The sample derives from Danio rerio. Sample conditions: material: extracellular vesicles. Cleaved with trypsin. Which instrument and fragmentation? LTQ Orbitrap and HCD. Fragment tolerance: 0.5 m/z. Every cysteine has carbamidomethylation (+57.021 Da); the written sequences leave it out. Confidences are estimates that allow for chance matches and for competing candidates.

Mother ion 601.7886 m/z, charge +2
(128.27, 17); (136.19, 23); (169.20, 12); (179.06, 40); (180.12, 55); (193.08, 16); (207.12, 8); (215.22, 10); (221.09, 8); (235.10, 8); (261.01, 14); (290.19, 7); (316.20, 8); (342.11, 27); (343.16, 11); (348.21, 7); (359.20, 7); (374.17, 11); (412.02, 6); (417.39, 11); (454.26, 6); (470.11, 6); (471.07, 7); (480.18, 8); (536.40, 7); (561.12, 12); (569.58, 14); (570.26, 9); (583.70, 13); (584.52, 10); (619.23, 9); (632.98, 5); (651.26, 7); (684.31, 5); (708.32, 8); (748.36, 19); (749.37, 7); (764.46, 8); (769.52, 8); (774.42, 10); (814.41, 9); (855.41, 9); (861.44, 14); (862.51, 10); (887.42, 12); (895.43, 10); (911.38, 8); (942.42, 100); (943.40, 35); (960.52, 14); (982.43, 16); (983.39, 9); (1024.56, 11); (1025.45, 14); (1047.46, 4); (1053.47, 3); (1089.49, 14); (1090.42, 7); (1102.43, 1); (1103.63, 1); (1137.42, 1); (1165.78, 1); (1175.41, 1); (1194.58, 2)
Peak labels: imm Y = 136.19 | y1+ = 179.06 | b2+ = 261.01 | y2+ = 342.11 | b3+ = 348.21 | y8-H2O++ = 536.40 | b5+ = 651.26 | y5+ = 708.32 | b6+ = 748.36 | b6+ isotope = 749.37 | y6+ = 855.41 | b7+ = 861.44 | y7+ = 942.42 | y7+ isotope = 943.40 | b8+ = 1024.56 | y8+ = 1089.49 | y8+ isotope = 1090.42
Potential peptides:
1) LM[Oxidation]SFRPIYC | firm, 99%
Chemical formula: C54H83N13O14S2
Calculated monoisotopic mass: 1201.5624 Da
Error: +0.2 ppm
Bonds covered: 8 of 8
Organism: Danio rerio
Precursor neutral mass: 1201.563 Da
Residues whose order the peaks leave open: none